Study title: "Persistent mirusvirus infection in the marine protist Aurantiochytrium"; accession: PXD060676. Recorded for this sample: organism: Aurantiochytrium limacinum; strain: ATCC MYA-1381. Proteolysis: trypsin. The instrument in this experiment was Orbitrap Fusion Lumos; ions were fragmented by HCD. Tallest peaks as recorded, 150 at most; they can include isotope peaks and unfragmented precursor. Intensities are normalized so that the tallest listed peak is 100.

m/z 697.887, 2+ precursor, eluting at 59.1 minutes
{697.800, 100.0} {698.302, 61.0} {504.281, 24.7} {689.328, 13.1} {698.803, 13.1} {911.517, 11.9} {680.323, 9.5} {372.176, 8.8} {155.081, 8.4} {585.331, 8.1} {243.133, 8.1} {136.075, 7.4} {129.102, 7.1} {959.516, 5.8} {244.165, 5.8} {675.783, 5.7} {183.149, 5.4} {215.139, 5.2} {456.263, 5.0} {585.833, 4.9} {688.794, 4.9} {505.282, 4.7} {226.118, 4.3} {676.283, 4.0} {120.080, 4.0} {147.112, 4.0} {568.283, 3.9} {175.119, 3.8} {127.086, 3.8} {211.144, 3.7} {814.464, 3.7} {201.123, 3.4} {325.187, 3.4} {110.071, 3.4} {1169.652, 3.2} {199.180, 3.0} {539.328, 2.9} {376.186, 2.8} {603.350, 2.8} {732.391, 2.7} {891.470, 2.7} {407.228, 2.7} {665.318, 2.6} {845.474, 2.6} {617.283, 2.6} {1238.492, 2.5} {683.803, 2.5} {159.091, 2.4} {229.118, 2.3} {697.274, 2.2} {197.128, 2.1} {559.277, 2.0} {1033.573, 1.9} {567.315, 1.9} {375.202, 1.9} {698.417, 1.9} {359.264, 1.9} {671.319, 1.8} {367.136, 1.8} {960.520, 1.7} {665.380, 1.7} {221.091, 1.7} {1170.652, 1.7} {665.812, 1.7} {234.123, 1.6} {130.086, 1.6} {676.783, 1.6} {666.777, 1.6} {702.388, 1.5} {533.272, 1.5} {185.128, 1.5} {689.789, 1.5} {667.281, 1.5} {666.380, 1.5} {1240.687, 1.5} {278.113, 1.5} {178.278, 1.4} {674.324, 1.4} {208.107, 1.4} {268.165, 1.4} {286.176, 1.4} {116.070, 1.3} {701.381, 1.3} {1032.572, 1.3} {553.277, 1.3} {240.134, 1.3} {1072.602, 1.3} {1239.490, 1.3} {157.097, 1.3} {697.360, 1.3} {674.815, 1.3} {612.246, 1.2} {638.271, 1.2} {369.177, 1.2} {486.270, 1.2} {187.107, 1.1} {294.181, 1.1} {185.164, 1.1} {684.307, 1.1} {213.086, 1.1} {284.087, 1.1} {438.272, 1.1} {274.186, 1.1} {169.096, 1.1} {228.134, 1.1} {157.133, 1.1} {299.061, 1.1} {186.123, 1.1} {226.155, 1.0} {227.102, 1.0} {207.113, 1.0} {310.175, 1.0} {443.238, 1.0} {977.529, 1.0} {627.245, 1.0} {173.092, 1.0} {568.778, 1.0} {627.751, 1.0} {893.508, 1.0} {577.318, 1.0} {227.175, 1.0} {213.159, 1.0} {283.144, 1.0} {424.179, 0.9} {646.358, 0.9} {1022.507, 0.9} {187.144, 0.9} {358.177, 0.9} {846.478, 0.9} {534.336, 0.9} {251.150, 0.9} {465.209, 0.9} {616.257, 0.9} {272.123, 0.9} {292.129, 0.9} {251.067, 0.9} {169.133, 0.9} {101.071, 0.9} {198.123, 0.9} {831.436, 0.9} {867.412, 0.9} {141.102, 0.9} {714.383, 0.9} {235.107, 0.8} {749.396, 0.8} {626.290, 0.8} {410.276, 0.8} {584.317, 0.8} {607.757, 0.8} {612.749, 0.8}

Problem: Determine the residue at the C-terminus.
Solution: Lysine (K)

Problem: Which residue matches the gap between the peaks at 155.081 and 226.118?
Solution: The gap comes to 71.037. The residue that fits is alanine (A), residue mass 71.037.

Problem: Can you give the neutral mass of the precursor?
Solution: Neutral mass = 2 × (m/z − 1.00728) = 1393.759 Da.

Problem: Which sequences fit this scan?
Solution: GPAPLNLEVPPYK
How sure: 99%

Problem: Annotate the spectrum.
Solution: 147.112 y1, 310.175 y2, 407.228 y3, 504.281 y4, 603.350 y5, 732.391 y6, 845.474 y7, 959.516 y8, 1072.602 y9, 1169.652 y10, 585.331 y10(2+), 1240.687 y11, 155.081 b2, 226.118 b3, 129.102 y1-H2O, 130.086 y1-NH3, 486.270 y4-H2O, 714.383 y6-H2O, 208.107 b3-H2O, 533.272 b6-NH3, 646.358 b7-NH3, 127.086 a2, 198.123 a3, 294.181 int VPP, 325.187 int PLN, 358.177 int PPY, 438.272 int PLNL, 567.315 int PLNLE, 666.380 int PLNLEV, 136.075 imm Y, 505.282 y4 isotope, 585.833 y10(2+) isotope, 846.478 y7 isotope, 960.520 y8 isotope, 1170.652 y10 isotope

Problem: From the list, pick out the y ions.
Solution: y1, y2, y3, y4, y5, y6, y7, y8, y9, y10 and y11.